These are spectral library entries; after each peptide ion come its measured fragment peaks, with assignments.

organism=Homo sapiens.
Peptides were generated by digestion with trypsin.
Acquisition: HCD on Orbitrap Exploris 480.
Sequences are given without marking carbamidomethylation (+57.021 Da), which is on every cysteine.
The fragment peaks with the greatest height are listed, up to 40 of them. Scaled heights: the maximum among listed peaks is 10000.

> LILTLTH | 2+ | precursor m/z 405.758
mz 840.492, RelativeIntensity 637 / mz 812.503, RelativeIntensity 638 / mz 769.457, RelativeIntensity 837 / mz 713.428, RelativeIntensity 867 / mz 658.387, RelativeIntensity 687 / mz 584.340, RelativeIntensity 3389, ion y5 /
mz 566.330, RelativeIntensity 875, ion y5-H2O / mz 471.256, RelativeIntensity 1151, ion y4 / mz 411.261, RelativeIntensity 476 / mz 371.171, RelativeIntensity 3669 / mz 370.209, RelativeIntensity 1121, ion y3 / mz 313.128, RelativeIntensity 2729 /
mz 310.213, RelativeIntensity 963 / mz 295.118, RelativeIntensity 1663 / mz 285.134, RelativeIntensity 858 / mz 267.123, RelativeIntensity 1060 / mz 259.118, RelativeIntensity 1011 / mz 257.124, RelativeIntensity 4448, ion y2 /
mz 239.113, RelativeIntensity 1470, ion y2-H2O / mz 237.077, RelativeIntensity 612 / mz 227.176, RelativeIntensity 2399, ion b2 / mz 227.091, RelativeIntensity 1143 / mz 215.139, RelativeIntensity 1361, ion int LT / mz 211.144, RelativeIntensity 494 /
mz 209.082, RelativeIntensity 795 / mz 199.181, RelativeIntensity 10000, ion a2 / mz 197.129, RelativeIntensity 597, ion int LT-H2O / mz 191.071, RelativeIntensity 782 / mz 187.145, RelativeIntensity 887, ion int LT-CO / mz 183.149, RelativeIntensity 1528 /
mz 175.120, RelativeIntensity 827 / mz 166.086, RelativeIntensity 2242 / mz 157.133, RelativeIntensity 441 / mz 156.077, RelativeIntensity 9165, ion y1 / mz 136.076, RelativeIntensity 1321 / mz 129.102, RelativeIntensity 1005 /
mz 120.081, RelativeIntensity 5659 / mz 115.087, RelativeIntensity 450 / mz 113.060, RelativeIntensity 1249 / mz 110.071, RelativeIntensity 1736, ion immonium H
ID confidence: 99%

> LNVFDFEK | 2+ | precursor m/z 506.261
mz 784.385, RelativeIntensity 6782, ion y6 / mz 727.322, RelativeIntensity 594 / mz 685.317, RelativeIntensity 4795, ion y5 / mz 538.251, RelativeIntensity 2256, ion y4 / mz 491.215, RelativeIntensity 1049 / mz 423.222, RelativeIntensity 1016, ion y3 /
mz 405.212, RelativeIntensity 1581, ion y3-H2O / mz 392.146, RelativeIntensity 2314, ion int DFE / mz 362.169, RelativeIntensity 936, ion int VFD / mz 327.200, RelativeIntensity 649, ion b3 / mz 313.224, RelativeIntensity 692 / mz 294.182, RelativeIntensity 3276 /
mz 279.135, RelativeIntensity 1171 / mz 277.120, RelativeIntensity 698, ion int FE / mz 276.169, RelativeIntensity 1108 / mz 263.101, RelativeIntensity 1016, ion int FD / mz 245.076, RelativeIntensity 867 / mz 242.150, RelativeIntensity 1415 /
mz 228.165, RelativeIntensity 881 / mz 228.135, RelativeIntensity 9585, ion b2 / mz 201.123, RelativeIntensity 620 / mz 200.141, RelativeIntensity 973, ion a2 / mz 185.165, RelativeIntensity 529 / mz 177.425, RelativeIntensity 503 /
mz 175.119, RelativeIntensity 834 / mz 147.113, RelativeIntensity 1615, ion y1 / mz 136.076, RelativeIntensity 1869 / mz 133.062, RelativeIntensity 576 / mz 130.086, RelativeIntensity 759, ion y1-NH3 / mz 129.103, RelativeIntensity 2373, ion y1-H2O /
mz 120.080, RelativeIntensity 2632, ion immonium F / mz 112.085, RelativeIntensity 661 / mz 112.076, RelativeIntensity 10000 / mz 110.071, RelativeIntensity 483
ID confidence: 90%
Not ruled out: LNVFDEFK (10%)

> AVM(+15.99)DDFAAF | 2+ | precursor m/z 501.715
mz 702.314, RelativeIntensity 415, ion b7-CH4SO / mz 695.267, RelativeIntensity 589, ion b6 / mz 667.264, RelativeIntensity 1119, ion y6-H2O / mz 596.201, RelativeIntensity 662 / mz 548.208, RelativeIntensity 974, ion b5 / mz 520.212, RelativeIntensity 475 /
mz 484.208, RelativeIntensity 413 / mz 443.187, RelativeIntensity 604 / mz 425.187, RelativeIntensity 580 / mz 425.137, RelativeIntensity 400 / mz 383.167, RelativeIntensity 490 / mz 378.093, RelativeIntensity 1482 /
mz 367.139, RelativeIntensity 1023 / mz 349.127, RelativeIntensity 654 / mz 333.134, RelativeIntensity 706 / mz 321.134, RelativeIntensity 685 / mz 321.093, RelativeIntensity 600 / mz 318.146, RelativeIntensity 778, ion b3 /
mz 309.096, RelativeIntensity 847 / mz 303.085, RelativeIntensity 598 / mz 291.088, RelativeIntensity 773 / mz 275.091, RelativeIntensity 544 / mz 263.097, RelativeIntensity 656 / mz 257.081, RelativeIntensity 555 /
mz 253.107, RelativeIntensity 515 / mz 249.075, RelativeIntensity 421 / mz 243.123, RelativeIntensity 895 / mz 237.125, RelativeIntensity 1741, ion y2 / mz 235.097, RelativeIntensity 563 / mz 201.124, RelativeIntensity 528 /
mz 185.081, RelativeIntensity 2388 / mz 166.104, RelativeIntensity 624 / mz 166.086, RelativeIntensity 10000, ion y1 / mz 156.138, RelativeIntensity 1368 / mz 143.118, RelativeIntensity 573, ion a2 / mz 136.076, RelativeIntensity 589 /
mz 133.086, RelativeIntensity 2349 / mz 120.091, RelativeIntensity 494 / mz 120.081, RelativeIntensity 9570, ion immonium F / mz 113.060, RelativeIntensity 3425
ID confidence: 99%

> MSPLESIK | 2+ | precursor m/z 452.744
mz 773.437, RelativeIntensity 1124, ion y7 / mz 750.378, RelativeIntensity 1052 / mz 727.391, RelativeIntensity 737 / mz 686.410, RelativeIntensity 3796, ion y6 / mz 684.347, RelativeIntensity 1282 / mz 666.340, RelativeIntensity 2588 /
mz 660.395, RelativeIntensity 797 / mz 656.351, RelativeIntensity 1050 / mz 597.316, RelativeIntensity 2455 / mz 589.360, RelativeIntensity 1923, ion y5 / mz 579.300, RelativeIntensity 859 / mz 547.305, RelativeIntensity 1920 /
mz 540.295, RelativeIntensity 2300 / mz 512.302, RelativeIntensity 1381 / mz 476.272, RelativeIntensity 1400, ion y4 / mz 441.226, RelativeIntensity 5693 / mz 427.217, RelativeIntensity 1065, ion int SPLE / mz 416.259, RelativeIntensity 883 /
mz 413.229, RelativeIntensity 938 / mz 354.184, RelativeIntensity 818 / mz 347.231, RelativeIntensity 1055, ion y3 / mz 343.708, RelativeIntensity 3721, ion y6++ / mz 294.156, RelativeIntensity 2795 / mz 270.008, RelativeIntensity 727 /
mz 245.076, RelativeIntensity 837 / mz 221.096, RelativeIntensity 2170 / mz 219.082, RelativeIntensity 838, ion b2 / mz 217.082, RelativeIntensity 1222 / mz 195.088, RelativeIntensity 1844 / mz 191.085, RelativeIntensity 3049, ion a2 /
mz 183.151, RelativeIntensity 905 / mz 175.120, RelativeIntensity 995 / mz 155.081, RelativeIntensity 927 / mz 150.058, RelativeIntensity 10000 / mz 147.113, RelativeIntensity 731, ion y1 / mz 146.064, RelativeIntensity 1919 /
mz 133.032, RelativeIntensity 2944 / mz 129.103, RelativeIntensity 1016, ion y1-H2O / mz 120.081, RelativeIntensity 1272 / mz 110.071, RelativeIntensity 881
ID confidence: 99%